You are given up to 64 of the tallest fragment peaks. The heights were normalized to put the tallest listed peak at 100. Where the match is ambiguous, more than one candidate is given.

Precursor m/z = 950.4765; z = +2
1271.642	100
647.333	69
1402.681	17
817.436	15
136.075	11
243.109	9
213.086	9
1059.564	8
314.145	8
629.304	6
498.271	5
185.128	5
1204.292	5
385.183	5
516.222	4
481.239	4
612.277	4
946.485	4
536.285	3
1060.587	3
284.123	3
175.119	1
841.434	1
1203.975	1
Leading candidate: IAANQMPDLEGLPPMFR
Assignment confidence: 0.99
Modifications: none
Formula: C84H134N22O24S2
Monoisotopic mass: 1898.9383 Da
Matched intensity: 89%
Source protein: Probable periplasmic serine endoprotease DegP-like (PP_1430, Q88MY8)
Protein's organism: Pseudomonas putida
Precursor neutral mass: 1898.938 Da
Order taken from the database: I1-A2, A3-Q5, P7-D8, G11-L12, P13-F16
What each peak is: 175.119 -> y1, 185.128 -> b2, 213.086 -> int. PD, 243.109 -> int. NQ, 314.145 -> int. ANQ, 385.183 -> int. AANQ, 481.239 -> b5-NH3, 498.271 -> b5, 612.277 -> b6-NH3, 629.304 -> b6, 647.333 -> y5, 817.436 -> y7, 946.485 -> y8, 1059.564 -> y9, 1271.642 -> y11, 1402.681 -> y12

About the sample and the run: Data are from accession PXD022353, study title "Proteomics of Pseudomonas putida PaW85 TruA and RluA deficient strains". Organism(s): Pseudomonas putida KT2440. Sample details: strain: PaW85 (KT2440 isogenic); material: whole cells; genotype: truA deletion; medium: M9 glucose + casamino acids; time: mid-log phase. Enzyme: trypsin. These spectra were measured on LTQ Orbitrap XL.